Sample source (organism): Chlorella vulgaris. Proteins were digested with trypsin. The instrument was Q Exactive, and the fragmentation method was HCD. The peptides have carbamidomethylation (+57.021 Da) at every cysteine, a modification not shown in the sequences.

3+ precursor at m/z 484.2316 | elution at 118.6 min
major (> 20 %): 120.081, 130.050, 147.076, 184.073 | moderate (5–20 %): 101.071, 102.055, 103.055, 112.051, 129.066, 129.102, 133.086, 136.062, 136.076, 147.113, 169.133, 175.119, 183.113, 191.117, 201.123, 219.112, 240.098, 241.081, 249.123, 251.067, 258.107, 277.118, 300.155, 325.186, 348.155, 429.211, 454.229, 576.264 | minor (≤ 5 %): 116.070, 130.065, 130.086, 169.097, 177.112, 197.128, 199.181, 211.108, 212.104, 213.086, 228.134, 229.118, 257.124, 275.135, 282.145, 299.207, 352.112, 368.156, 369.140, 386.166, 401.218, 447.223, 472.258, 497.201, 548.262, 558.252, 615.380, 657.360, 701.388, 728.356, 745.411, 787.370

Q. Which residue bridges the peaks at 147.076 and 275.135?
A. The residue matching the gap of 128.059 is glutamine (Q), residue mass 128.059.

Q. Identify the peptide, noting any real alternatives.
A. EVAFEFPVQEQQ
Estimated probability: 99%

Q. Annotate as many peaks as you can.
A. 120.081: Imm-F | 130.050: y1-NH3 | 147.076: y1 | 258.107: y2-NH3 | 201.123: a2 | 325.186: internal PVQ | 101.071: Imm-Q | 102.055: a1 | 277.118: internal FE | 219.112: internal AF | 169.133: internal PV-CO | 191.117: internal AF-CO | 348.155: internal AFE | 129.066: y1-H2O | 300.155: b3 | 454.229: internal PVQE | 576.264: b5 | 249.123: internal FE-CO | 429.211: b4-H2O | 197.128: internal PV | 229.118: b2 | 257.124: y2-H2O | 211.108: b2-H2O | 282.145: b3-H2O | 386.166: y3-H2O | 228.134: internal VQ | 728.356: y6 | 558.252: b5-H2O | 447.223: b4 | 472.258: internal FPVQ | 275.135: y2